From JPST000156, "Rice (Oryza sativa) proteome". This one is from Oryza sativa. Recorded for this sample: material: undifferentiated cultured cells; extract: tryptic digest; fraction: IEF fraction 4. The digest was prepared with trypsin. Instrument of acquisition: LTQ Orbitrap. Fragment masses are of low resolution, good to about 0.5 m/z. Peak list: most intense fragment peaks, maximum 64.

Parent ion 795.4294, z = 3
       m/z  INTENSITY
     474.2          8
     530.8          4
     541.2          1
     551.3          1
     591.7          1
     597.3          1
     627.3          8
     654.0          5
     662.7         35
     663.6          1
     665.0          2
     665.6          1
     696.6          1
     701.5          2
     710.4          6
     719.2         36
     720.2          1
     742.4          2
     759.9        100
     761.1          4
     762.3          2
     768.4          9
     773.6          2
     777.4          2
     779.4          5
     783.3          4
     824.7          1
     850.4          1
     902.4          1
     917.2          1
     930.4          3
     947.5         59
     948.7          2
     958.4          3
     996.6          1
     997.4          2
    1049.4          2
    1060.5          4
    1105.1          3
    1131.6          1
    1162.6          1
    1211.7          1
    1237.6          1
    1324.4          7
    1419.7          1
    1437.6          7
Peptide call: IEILGTNTPTAAAALPANNGGYVR, probability 90%
Mods: none | Formula: C104H170N30O34 | Error: +7.0 ppm | Cleavages seen: 4 of 23 | Precursor neutral mass: 2383.266 Da | Residues the ladder does not order: I1-L4, G5-A14, P16-A17, N18-R24
Peaks accounted for:
| m/z | ion |
|---|---|
| 779.4 | y7 |
| 947.5 | y9 |
| 474.2 | y9 2+ |
| 1060.5 | y10 |
| 530.8 | y10 2+ |
| 958.4 | y20 2+ |
| 662.7 | b14 2+ |
| 1437.6 | b15 |
| 719.2 | b15 2+ |
| 762.3 | y7-NH3 |
| 654.0 | b14-H2O 2+ |
| 710.4 | b15-H2O 2+ |
| 948.7 | y9 isotope |